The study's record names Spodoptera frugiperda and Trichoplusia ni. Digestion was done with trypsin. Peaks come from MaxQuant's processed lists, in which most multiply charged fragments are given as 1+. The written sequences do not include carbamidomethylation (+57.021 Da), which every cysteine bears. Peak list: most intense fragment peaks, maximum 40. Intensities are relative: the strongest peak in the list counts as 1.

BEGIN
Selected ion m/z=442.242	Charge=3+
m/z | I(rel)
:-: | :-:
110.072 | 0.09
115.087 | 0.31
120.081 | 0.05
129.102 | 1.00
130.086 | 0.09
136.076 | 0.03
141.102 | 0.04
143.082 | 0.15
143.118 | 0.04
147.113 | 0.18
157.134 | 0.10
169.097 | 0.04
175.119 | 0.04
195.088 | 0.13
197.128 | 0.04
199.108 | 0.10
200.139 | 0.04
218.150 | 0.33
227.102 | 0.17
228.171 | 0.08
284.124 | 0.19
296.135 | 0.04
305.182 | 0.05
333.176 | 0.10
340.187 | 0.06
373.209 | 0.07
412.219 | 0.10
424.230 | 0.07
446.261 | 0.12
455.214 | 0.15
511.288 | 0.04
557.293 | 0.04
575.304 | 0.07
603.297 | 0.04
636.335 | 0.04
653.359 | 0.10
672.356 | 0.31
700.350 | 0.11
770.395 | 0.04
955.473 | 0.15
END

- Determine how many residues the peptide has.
  The peptide is 13 residues long.

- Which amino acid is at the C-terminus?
  K = lysine.

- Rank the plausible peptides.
  - AAVKPADPELDAK - 99%

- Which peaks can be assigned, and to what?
  y1 147.11; y2 218.15; y3 333.18; y4 446.26; y5 575.30; y6 672.36; y9 955.47; b2 143.08; b7 653.36; y1-H2O 129.10; y1-NH3 130.09; y2-H2O 200.14; y5-H2O 557.29; b7-NH3 636.34; a2 115.09; internal PA-CO 141.10; internal PA 169.10; internal PE-CO 199.11; internal PE 227.10; internal VK 228.17; internal PAD 284.12; internal PEL 340.19; internal KPAD 412.22; internal DPEL 455.21

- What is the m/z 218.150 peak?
  m/z 218.150 is labelled y2, which refers to the last 2 residues (AK), charge 1+.

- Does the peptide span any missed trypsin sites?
  There are none.

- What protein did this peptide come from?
  Dynactin subunit 2 (LOC118269162, A0A2H1W8L2, Spodoptera frugiperda), residues 267 to 279.